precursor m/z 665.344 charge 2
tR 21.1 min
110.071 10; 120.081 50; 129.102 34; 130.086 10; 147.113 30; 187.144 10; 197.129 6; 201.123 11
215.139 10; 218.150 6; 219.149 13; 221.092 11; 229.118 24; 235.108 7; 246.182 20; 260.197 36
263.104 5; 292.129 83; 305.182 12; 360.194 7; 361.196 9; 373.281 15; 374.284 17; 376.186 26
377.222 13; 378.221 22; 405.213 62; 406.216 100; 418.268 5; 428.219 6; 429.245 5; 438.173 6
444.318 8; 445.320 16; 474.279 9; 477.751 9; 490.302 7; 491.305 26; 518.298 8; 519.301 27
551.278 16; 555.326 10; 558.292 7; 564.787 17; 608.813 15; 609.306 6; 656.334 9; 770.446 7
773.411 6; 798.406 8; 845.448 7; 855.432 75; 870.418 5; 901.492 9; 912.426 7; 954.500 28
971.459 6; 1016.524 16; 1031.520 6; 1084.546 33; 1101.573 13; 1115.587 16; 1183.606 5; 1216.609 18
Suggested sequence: IDFVGNEHISAK (high)
Mods: none
Calculated monoisotopic mass: 1328.6725 Da
Bond coverage: 10 of 11
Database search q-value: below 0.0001
Protein: Outer membrane protein assembly factor BamA (Amuc_1053, B2UQZ4)
Residues: 223-234
Protein's organism: Akkermansia muciniphila
Fragment ions:
147.113	y(1)
218.150	y(2)
305.182	y(3)
418.268	y(4)
555.326	y(5)
798.406	y(7)
855.432	y(8)
428.219	y(8)(2+)
954.500	y(9)
477.751	y(9)(2+)
1101.573	y(10)
1216.609	y(11)
229.118	b(2)
376.186	b(3)
912.426	b(8)
129.102	y(1)-18
130.086	y(1)-17
1084.546	y(10)-17
201.123	a(2)
656.334	precursor-18(2+)
438.173	internal GNEH
110.071	imm H
120.081	imm F

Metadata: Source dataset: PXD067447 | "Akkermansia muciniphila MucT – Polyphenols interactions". Sampled organism(s): Akkermansia muciniphila ATCC BAA-835. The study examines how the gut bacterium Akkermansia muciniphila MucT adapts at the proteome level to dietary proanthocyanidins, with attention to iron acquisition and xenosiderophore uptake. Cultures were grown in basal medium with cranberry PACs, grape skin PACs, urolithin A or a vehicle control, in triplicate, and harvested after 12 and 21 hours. Sample conditions: strain: MucT (ATCC BAA-835); material: cells; medium: basal medium; treatment: vehicle control; time: 21 h. Cleaved with trypsin. Instrument: Orbitrap Exploris 480, HCD.